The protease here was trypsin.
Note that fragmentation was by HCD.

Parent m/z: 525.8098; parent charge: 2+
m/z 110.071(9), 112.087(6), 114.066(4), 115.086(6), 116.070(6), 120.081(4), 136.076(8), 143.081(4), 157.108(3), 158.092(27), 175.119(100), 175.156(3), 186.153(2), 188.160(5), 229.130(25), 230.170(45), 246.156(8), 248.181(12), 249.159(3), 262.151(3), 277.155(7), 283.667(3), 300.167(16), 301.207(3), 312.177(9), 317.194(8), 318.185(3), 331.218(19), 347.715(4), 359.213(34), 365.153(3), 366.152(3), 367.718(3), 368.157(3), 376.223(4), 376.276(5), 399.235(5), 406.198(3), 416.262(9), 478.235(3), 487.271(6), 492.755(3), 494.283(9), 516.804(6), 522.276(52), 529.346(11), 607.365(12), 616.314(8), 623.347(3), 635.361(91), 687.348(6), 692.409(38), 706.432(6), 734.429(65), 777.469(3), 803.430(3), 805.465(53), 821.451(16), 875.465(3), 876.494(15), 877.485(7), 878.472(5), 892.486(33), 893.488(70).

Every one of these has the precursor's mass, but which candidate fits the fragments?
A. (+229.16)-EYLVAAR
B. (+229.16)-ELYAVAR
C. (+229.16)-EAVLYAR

It's A: (+229.16)-EYLVAAR.

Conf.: 99%
Marked peaks:
112.087 immonium R-NH3
115.086 int(AA-CO)
136.076 immonium Y
143.081 int(AA)
157.108 y(1)-H2O
158.092 y(1)-NH3
175.119 y(1)
229.130 y(2)-NH3
230.170 tag ion
246.156 y(2)
249.159 int(YL-CO)
277.155 int(YL)
300.167 y(3)-NH3
317.194 y(3)
331.218 a(1)
359.213 b(1)
376.223 int(YLV)
399.235 y(4)-NH3
416.262 y(4)
494.283 a(2)
516.804 precursor-H2O(2+)
522.276 b(2)
529.346 y(5)
607.365 a(3)
635.361 b(3)
692.409 y(6)
706.432 a(4)
734.429 b(4)
777.469 a(5)
805.465 b(5)